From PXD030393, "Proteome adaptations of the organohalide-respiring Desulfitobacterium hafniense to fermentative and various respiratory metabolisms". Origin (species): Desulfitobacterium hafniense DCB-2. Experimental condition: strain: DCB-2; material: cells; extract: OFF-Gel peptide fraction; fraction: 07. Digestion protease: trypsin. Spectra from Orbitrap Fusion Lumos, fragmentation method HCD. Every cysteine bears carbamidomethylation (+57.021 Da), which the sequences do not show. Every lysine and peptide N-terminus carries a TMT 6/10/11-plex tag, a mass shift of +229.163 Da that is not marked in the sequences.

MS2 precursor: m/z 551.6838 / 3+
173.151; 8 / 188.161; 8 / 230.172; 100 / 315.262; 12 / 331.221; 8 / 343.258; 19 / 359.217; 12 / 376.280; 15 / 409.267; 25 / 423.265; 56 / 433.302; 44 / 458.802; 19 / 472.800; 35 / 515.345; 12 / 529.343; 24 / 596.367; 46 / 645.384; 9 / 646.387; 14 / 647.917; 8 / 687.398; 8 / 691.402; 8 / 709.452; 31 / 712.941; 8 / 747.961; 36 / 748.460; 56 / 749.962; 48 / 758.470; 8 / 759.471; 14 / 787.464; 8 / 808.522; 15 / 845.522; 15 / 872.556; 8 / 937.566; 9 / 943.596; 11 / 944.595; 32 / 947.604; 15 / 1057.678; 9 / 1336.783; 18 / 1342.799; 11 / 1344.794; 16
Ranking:
#1 EKEVLYGK (99%)
PTMs: only the fixed ones
Formula: C68[13C]12H132N13[15N]3O20
Theoretical neutral mass: 1652.0117 Da
Precursor error: +10.8 ppm
Share of listed intensity explained: 53%
Backbone bonds with an ion: 7 of 7
Neutral mass: 1652.030 Da
Order taken from the database: none
Peak labels: cleaved tag (230.172), a1 (331.221), b1 (359.217), y1 (376.280), b3 2+ (423.265), y2 (433.302), b4 2+ (472.800), b5 2+ (529.343), y3 (596.367), y7 2+ (647.917), y4 (709.452), y5 (808.522), b3 (845.522), y6 (937.566), b4 (944.595), b5 (1057.678)